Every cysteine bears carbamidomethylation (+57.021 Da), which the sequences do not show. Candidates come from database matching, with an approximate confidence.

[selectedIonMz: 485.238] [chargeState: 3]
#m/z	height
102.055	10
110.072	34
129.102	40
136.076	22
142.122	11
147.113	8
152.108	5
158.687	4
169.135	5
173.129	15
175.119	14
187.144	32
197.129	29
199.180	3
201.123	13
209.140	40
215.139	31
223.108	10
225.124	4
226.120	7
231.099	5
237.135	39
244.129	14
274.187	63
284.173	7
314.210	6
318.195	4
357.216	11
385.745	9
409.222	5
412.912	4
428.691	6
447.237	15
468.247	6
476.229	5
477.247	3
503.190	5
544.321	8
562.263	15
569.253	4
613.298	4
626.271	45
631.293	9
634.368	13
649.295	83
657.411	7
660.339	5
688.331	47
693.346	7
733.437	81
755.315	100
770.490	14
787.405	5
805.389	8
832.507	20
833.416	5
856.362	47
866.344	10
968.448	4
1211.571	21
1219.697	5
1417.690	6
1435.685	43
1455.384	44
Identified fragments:
- a1, 102.055
- immonium H, 110.072
- y1-H2O, 129.102
- immonium Y, 136.076
- y1, 147.113
- a2, 215.139
- b2-H2O, 225.124
- internal-GVS-H2O, 226.120
- internal-GVS, 244.129
- y2, 284.173
- internal-LDK, 357.216
- y3, 447.237
- b4-H2O, 468.247
- internal-SDYH, 503.190
- y4, 562.263
- y5, 649.295
- b6-H2O, 688.331
- b7-H2O, 787.405
- y7, 805.389
- y8, 968.448
- y10, 1211.571
Top candidate: ELDKYGVSDYHK, very strong
Modifications: none
Chemical formula: C65H96N16O22
Monoisotopic mass: 1452.6885 Da
Explained intensity: 33%
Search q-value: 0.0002
From protein: Immunoglobulin G-binding protein G (spg, P06654)
Protein positions: 189-200
Organism: Streptococcus sp.
Precursor neutral mass: 1452.692 Da

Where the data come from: The sample under study is from Homo sapiens. Conditions of this sample: strain: HCT116; material: cells; treatment: DSP crosslinking; extract: immunoprecipitation, on-bead tryptic digest. The digest was prepared with trypsin. These spectra were measured on Q Exactive Plus. Processing: isotope clusters collapsed and converted to charge 1; other peaks left as measured.